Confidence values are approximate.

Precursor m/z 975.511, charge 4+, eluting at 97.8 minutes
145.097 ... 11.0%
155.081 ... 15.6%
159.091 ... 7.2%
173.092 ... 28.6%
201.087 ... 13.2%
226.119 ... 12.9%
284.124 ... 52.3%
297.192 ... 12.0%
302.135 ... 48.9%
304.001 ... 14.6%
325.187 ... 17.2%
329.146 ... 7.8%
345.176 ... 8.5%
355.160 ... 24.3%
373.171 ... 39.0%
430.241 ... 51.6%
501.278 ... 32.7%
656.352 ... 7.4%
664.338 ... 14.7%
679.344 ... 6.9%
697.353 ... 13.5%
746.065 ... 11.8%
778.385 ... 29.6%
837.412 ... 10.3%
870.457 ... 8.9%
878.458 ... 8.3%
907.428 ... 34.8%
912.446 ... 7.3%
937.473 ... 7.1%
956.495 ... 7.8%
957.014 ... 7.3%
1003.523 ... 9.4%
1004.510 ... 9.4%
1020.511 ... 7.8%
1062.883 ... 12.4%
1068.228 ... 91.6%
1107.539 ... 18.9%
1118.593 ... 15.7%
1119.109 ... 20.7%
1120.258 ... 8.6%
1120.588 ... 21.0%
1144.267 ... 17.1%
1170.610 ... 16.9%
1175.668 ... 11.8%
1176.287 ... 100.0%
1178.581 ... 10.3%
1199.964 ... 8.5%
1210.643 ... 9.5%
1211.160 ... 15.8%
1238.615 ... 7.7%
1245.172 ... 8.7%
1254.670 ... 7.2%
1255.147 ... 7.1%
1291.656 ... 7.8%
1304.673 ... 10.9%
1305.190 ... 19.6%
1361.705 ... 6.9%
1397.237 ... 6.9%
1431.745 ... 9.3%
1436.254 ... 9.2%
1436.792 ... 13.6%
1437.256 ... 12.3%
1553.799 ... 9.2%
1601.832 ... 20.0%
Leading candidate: ATEAPAGVPPHPQDLEFTRLPNGLVIASLENYAPASR
Estimated confidence: 90%
Modifications: none
Formula: C174H272N48O54
Monoisotopic mass: 3898.0014 Da
Backbone bonds with an ion: 17 of 36
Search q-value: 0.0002
Residues the ladder does not order: A1-T2, P5-A6, G7-V8, P12-L24, P34-R37
Fragment assignments:
- a2, 145.097
- b2-H2O, 155.081
- b2, 173.092
- EA internal, 201.087
- PQ internal, 226.119
- b3-H2O, 284.124
- b3, 302.135
- LPN internal, 325.187
- a4, 345.176
- b4-H2O, 355.160
- b4, 373.171
- y4, 430.241
- y5, 501.278
- y6, 664.338
- b8-H2O, 679.344
- b8, 697.353
- y7, 778.385
- y8, 907.428
- y27(3+), 1003.523
- y9, 1020.511
- y29(3+), 1068.228
- y10, 1107.539
- y31(3+), 1120.258
- y31(3+) isotope, 1120.588
- y33(3+), 1176.287
- y11, 1178.581
- y34(3+), 1199.964
- b24(2+), 1255.147
- y12, 1291.656
- b25(2+), 1304.673
- b28-NH3(2+), 1431.745
- y26(2+), 1436.254
- y29(2+), 1601.832

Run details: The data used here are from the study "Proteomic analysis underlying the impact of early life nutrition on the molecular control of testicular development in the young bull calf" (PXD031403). The sample is from Bos taurus. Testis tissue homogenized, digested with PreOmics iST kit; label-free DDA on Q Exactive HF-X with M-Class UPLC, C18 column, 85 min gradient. The sample: material: testes parenchyma. Digestion of the proteins employed trypsin. The peptide ions were fragmented by HCD.